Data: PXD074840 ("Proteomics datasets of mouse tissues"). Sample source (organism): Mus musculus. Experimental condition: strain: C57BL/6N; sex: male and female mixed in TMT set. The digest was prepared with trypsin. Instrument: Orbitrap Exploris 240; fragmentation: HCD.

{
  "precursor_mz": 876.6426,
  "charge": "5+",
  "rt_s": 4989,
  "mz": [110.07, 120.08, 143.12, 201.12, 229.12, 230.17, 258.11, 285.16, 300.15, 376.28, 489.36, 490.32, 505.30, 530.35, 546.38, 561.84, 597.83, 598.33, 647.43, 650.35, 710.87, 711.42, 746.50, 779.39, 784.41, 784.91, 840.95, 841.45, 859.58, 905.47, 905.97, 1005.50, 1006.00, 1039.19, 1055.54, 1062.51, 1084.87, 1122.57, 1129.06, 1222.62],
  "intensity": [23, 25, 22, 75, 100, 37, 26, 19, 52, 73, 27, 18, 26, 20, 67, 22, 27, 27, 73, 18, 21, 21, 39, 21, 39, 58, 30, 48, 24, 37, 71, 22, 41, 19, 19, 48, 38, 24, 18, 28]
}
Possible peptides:
1. VEAVNMAEGIIHDTETK(tmt)MEEFK(tmt)DQLPADEC(cam)NK(tmt), 0.90
Modified residues: a TMT 6/10/11-plex tag on K17, a TMT 6/10/11-plex tag on K22, carbamidomethylation on C30 and a TMT 6/10/11-plex tag on K32
Precursor error: +0.6 ppm
Protein match: Stress-70 protein, mitochondrial (Hspa9, P38647)
Measured neutral mass: 4378.177 Da
Explained peaks: 229.12 -> b2, 201.12 -> a2, 376.28 -> y1, 300.15 -> b3, 1062.51 -> y7, 1084.87 -> y21 3+, 230.17 -> intact tag, 258.11 -> internal AEG, 120.08 -> imm. F, 1122.57 -> y22 3+, 110.07 -> imm. H, 779.39 -> y4, 1039.19 -> y20 3+, 285.16 -> internal AVN, 650.35 -> y3, 490.32 -> y2